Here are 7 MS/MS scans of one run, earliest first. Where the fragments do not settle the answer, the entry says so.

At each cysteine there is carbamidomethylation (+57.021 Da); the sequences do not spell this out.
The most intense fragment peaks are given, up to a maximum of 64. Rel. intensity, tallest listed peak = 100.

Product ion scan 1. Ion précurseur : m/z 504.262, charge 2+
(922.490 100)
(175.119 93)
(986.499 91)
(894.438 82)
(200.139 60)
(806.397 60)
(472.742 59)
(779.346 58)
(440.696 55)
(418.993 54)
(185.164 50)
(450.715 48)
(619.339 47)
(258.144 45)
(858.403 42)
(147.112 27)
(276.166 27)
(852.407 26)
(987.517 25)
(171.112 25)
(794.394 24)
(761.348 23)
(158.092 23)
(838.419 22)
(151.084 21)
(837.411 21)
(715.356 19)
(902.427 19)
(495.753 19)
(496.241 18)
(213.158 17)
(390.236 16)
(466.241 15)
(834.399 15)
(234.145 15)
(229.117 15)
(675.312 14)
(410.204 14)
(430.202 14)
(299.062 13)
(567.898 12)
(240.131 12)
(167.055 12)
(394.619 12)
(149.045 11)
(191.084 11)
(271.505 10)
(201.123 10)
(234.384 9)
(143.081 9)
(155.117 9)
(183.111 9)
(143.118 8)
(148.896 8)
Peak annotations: 894.438 y9, 619.339 y6, 258.144 b3, 147.112 y1, 171.112 b2, 838.419 y8 13C, 837.411 y8, 495.753 precursor-NH3^2, 390.236 y4, 234.145 y2, 675.312 b7, 410.204 y8-H2O^2, 240.131 b3-H2O, 143.118 a2
Leading candidate: LGSMTQGVSK - very strong
Matched intensity: 23%; Protein: RNA polymerase sigma factor 70 region 4 type 2 domain-containing protein (B9G79_17265, A0A1Z3NCL6)

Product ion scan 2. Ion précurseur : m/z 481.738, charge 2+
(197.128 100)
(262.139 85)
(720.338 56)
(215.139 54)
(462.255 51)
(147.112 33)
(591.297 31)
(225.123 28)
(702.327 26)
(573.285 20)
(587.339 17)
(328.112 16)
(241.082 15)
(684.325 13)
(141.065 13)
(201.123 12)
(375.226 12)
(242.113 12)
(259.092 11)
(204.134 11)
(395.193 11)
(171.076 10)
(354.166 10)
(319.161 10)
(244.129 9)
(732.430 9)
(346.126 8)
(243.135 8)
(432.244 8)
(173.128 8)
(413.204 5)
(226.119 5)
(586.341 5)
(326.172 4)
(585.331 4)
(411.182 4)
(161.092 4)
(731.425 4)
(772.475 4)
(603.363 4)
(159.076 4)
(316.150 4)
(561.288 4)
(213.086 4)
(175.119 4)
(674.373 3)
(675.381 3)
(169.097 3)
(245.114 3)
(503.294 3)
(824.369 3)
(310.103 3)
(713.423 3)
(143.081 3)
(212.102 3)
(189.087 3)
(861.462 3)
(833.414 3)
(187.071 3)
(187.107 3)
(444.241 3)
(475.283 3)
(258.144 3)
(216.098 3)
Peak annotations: 262.139 y2, 720.338 y6, 215.139 a2, 462.255 y4, 147.112 y1, 591.297 y5, 225.123 b2-H2O, 702.327 y6-H2O, 573.285 y5-H2O, 328.112 internal EES-H2O, 241.082 internal EE-H2O, 201.123 internal SI, 375.226 y3, 259.092 internal EE, 354.166 b3-H2O, 244.129 y2-H2O, 346.126 internal EES, 243.135 b2, 173.128 internal SI-CO, 316.150 internal SID, 245.114 y2-NH3, 833.414 y7, 444.241 y4-H2O
Leading candidate: ELEESIDK - very strong
Matched intensity: 61%; Protein: Uncharacterized protein (Bd2383, Q6MKK5)

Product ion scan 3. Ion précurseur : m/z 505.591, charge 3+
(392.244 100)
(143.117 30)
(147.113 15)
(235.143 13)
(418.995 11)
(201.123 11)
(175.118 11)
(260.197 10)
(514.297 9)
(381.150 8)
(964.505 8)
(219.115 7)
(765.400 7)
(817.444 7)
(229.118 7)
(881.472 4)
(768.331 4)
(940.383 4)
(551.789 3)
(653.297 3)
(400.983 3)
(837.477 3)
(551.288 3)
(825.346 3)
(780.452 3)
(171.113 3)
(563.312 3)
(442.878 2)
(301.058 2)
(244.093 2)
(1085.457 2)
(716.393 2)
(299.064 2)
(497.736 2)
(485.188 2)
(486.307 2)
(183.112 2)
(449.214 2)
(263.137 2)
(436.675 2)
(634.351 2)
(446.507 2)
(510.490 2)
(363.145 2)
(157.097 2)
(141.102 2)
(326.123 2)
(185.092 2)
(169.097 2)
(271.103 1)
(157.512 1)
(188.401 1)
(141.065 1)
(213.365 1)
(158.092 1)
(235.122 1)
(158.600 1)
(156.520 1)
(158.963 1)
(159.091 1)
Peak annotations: 143.117 a2, 147.113 y1, 260.197 y2, 381.150 internal DQH, 964.505 y8, 817.444 y7, 551.789 y9^2 13C, 551.288 y9^2, 171.113 b2, 716.393 y6
Leading candidate: GIDQHFTNENVLK - very strong
Matched intensity: 25%; Protein: Uncharacterized protein (B9G79_02270, A0A1Z3N4S6)

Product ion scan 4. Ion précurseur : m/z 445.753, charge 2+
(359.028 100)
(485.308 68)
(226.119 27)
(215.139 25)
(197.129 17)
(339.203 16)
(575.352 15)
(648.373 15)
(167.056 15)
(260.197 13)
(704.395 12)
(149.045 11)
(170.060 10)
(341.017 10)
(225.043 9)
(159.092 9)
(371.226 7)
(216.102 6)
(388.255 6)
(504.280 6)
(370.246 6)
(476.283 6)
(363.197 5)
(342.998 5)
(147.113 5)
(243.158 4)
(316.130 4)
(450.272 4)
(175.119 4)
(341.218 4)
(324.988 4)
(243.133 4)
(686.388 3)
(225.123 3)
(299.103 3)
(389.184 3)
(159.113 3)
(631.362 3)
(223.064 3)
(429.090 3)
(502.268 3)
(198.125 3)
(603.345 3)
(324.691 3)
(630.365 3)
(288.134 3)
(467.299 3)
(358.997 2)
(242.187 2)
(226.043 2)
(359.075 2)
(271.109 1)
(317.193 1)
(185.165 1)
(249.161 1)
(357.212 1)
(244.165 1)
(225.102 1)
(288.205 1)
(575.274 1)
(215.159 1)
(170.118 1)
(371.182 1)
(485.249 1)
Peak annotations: 485.308 y4, 215.139 a2, 339.203 internal PQL, 648.373 y5, 260.197 y2, 371.226 y3-NH3, 388.255 y3, 370.246 y3-H2O, 147.113 y1, 243.158 y4^2, 243.133 b2, 225.123 b2-H2O, 389.184 internal YPQ, 502.268 internal LYPQ, 324.691 y5^2, 467.299 y4-H2O, 242.187 y2-H2O
Leading candidate: ELYPQLK - very strong
Matched intensity: 36%; Protein: ATP-dependent DNA helicase RecG (B9G79_07595, A0A1Z3NDA2)
Probable second peptide in the scan: WEVITSR [z=2] - 175.119 y1, 316.130 b2, 363.197 y3, 476.283 y4, 575.352 y5, 704.395 y6

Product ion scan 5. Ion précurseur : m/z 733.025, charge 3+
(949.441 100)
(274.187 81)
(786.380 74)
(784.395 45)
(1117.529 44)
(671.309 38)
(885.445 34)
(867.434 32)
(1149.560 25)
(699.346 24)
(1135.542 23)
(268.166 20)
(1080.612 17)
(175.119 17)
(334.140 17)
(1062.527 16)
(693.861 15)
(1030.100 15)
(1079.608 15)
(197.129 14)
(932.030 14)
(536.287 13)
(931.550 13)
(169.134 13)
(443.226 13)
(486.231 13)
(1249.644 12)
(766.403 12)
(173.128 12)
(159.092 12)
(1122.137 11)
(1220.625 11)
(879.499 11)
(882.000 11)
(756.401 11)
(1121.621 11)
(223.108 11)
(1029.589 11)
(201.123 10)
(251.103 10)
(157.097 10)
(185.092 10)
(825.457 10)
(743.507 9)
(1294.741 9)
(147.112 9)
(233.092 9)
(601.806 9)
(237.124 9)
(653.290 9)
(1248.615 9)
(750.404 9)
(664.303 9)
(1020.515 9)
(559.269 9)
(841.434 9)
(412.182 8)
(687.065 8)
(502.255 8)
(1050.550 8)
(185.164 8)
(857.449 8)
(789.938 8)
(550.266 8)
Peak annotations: 949.441 y7, 274.187 y2, 786.380 y6, 784.395 b7, 1117.529 b10-H2O, 671.309 b6, 885.445 b8, 867.434 b8-H2O, 1149.560 y9, 699.346 y5, 1135.542 b10, 175.119 y1, 1062.527 y8, 536.287 y4, 443.226 b8^2, 486.231 b4, 173.128 internal SI-CO, 1220.625 a11, 756.401 a7, 223.108 internal YS-CO, 201.123 internal SI, 251.103 internal YS, 233.092 internal YS-H2O, 1248.615 b11, 559.269 b10-H2O^2, 857.449 a8
Leading candidate: VRDDQGLTYSIYSYFDVR - very strong
Matched intensity: 62%; Protein: Peptidase M16 (B9G79_13245, A0A1Z3NAK2)

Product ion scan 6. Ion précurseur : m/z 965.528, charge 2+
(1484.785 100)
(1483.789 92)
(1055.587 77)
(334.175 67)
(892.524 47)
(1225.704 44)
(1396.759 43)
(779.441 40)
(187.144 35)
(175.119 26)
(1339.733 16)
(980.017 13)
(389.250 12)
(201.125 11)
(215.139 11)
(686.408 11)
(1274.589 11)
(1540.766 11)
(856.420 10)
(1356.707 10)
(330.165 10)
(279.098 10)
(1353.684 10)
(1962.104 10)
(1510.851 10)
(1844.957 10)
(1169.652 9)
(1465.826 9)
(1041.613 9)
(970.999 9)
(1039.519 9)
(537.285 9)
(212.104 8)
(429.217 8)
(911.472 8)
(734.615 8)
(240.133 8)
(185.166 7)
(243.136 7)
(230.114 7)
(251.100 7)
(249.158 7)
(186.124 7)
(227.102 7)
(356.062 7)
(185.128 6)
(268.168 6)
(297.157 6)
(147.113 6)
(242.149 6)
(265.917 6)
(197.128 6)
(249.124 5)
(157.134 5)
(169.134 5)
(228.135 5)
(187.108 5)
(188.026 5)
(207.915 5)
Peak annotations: 1484.785 y14 13C, 1483.789 y14, 1055.587 y9, 334.175 b3, 892.524 y8, 1225.704 y11, 1396.759 y13, 779.441 y7, 187.144 internal TL-CO, 175.119 y1, 1339.733 y12, 389.250 y3, 201.125 internal IS, 215.139 internal TL, 197.128 internal TL-H2O, 228.135 internal LGG
Leading candidate: LGYISGNGLYLGGLYTLR - very strong
Matched intensity: 65%; Protein: Outer membrane protein beta-barrel domain-containing protein (Bd1815, Q6MM32)

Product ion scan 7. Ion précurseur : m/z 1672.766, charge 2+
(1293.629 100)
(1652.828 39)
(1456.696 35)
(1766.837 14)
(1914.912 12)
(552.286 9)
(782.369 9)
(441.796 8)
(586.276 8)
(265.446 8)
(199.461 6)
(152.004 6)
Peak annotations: 1293.629 y11, 1652.828 y14, 1456.696 y12, 1766.837 y15, 552.286 y4, 782.369 y6
Leading candidate: LTNEFFDYADTNFNPVYPATELTENQYK - weak

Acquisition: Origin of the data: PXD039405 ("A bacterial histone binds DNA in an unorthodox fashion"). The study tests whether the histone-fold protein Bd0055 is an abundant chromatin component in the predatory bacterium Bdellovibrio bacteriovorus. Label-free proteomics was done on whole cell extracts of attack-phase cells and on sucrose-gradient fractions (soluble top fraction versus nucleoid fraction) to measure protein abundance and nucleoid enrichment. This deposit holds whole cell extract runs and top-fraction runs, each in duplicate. Sample details: organism: Bdellovibrio bacteriovorus; material: cells; extract: whole cell extract; method: Q Exactive, HCD, 120 min gradient. Digestion was done with trypsin. The peptide ions were fragmented by HCD.